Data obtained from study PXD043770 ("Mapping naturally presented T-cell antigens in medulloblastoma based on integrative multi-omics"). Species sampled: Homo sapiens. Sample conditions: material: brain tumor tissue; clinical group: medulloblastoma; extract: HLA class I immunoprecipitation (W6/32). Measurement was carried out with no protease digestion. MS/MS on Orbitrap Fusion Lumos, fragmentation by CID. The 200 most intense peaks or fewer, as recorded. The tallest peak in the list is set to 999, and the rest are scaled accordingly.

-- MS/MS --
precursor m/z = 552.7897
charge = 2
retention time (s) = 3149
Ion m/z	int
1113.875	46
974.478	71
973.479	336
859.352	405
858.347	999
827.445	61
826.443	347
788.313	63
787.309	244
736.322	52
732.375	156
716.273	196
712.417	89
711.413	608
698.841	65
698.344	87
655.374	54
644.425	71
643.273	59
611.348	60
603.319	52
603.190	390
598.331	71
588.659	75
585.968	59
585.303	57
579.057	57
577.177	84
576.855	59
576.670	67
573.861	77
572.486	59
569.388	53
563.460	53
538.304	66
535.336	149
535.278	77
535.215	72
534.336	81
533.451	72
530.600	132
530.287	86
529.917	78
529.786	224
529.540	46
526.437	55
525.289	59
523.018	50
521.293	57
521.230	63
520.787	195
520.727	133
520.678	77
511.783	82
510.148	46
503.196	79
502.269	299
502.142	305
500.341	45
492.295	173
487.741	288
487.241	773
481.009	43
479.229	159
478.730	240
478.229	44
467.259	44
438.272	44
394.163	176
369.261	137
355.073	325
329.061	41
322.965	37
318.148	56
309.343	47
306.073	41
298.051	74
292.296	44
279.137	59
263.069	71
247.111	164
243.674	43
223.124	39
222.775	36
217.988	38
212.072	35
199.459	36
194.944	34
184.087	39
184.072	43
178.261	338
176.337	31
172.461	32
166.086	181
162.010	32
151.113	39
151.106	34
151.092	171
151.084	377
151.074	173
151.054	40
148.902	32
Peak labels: [(279.137, "y2 +M(ox)I"), (394.163, "y3 +D"), (736.322, "y6 +DNI"), (369.261, "b3 +RLV"), (598.331, "b5 +DN"), (711.413, "b6 +I"), (826.443, "b7 +D"), (973.479, "b8 +M(ox)"), (487.241, "b8^2+"), (467.259, "b4-17"), (478.730, "b8-17^2+"), (520.787, "p-64^2+"), (479.229, "b8-17^2+ isotope"), (487.741, "b8^2+ isotope"), (521.293, "p-64^2+ isotope"), (712.417, "b6 isotope"), (827.445, "b7 isotope"), (974.478, "b8 isotope")]
Sequence: RLVDNIDM(ox)I
Match probability: 99%
Monoisotopic mass: 1103.5645 Da | Cleavages seen: 5 of 8 | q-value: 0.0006 | Protein: Protein BEX5 (BEX5, Q5H9J7) | Species: Homo sapiens | Precursor neutral mass: 1103.565 Da | Order taken from the database: R1-V3, D4-N5